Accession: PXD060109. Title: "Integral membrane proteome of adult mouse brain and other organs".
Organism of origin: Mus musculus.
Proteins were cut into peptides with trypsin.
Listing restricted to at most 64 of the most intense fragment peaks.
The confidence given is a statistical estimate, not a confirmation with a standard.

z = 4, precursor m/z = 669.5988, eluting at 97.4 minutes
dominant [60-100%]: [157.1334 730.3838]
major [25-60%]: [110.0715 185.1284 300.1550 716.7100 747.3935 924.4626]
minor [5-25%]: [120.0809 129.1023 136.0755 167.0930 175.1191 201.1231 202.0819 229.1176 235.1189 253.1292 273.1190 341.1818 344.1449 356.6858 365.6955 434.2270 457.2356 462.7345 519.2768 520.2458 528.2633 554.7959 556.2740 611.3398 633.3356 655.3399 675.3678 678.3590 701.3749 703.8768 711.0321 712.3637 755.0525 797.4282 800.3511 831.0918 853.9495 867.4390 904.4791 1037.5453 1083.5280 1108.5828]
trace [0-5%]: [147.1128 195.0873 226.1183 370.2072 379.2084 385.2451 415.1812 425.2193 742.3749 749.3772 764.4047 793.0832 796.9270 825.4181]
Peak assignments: 175.1191 -> y1 +R; 520.2458 -> y6; 633.3356 -> y7 +L; 730.3838 -> y8 +P; 365.6955 -> y8^2; 867.4390 -> y9 +H; 434.2270 -> y9^2; 924.4626 -> y10 +G; 462.7345 -> y10^2; 1037.5453 -> y11 +L; 519.2768 -> y11^2; 1108.5828 -> y12 +A; 554.7959 -> y12^2; 611.3398 -> y13^2 +I; 675.3678 -> y15^2 +GA; 703.8768 -> y16^2 +G; 747.3935 -> y17^2 +S; 796.9270 -> y18^2 +V; 853.9495 -> y19^2 +N; 904.4791 -> y20^2 +T; 716.7100 -> y23^3 +PS[+27.9949]K; 755.0525 -> y24^3 +D; 831.0918 -> y26^3 +DL; 185.1284 -> b2 +AL; 300.1550 -> b3 +D; 528.2633 -> b5 +LD; 1083.5280 -> b10; 356.6858 -> y8-H2O^2; 425.2193 -> y9-H2O^2; 157.1334 -> a2; 167.0930 -> internal GH-CO; 195.0873 -> internal GH; 201.1231 -> internal LD-CO; 202.0819 -> internal SGG; 229.1176 -> internal LD; 235.1189 -> internal HP; 273.1190 -> internal SGGA; 341.1818 -> internal PS[+27.9949]K; 344.1449 -> internal DLD; 379.2084 -> internal ALGH; 556.2740 -> internal PS[+27.9949]KTN; 655.3399 -> internal PS[+27.9949]KTNV; 110.0715 -> Imm-H; 797.4282 -> y18^2 M+1
Best match: ALDLDPS[+27.9949]KTNVSGGAIALGHPLGGSGSR (prob. 0.65); or ALDLDPSK[+27.9949]TNVSGGAIALGHPLGGSGSR (prob. 0.15); or ALDLDPSKT[+27.9949]NVSGGAIALGHPLGGSGSR (prob. 0.10)
Same sequence; the site is what is uncertain.
Taxon: Mus musculus; Precursor neutral mass: 2674.366 Da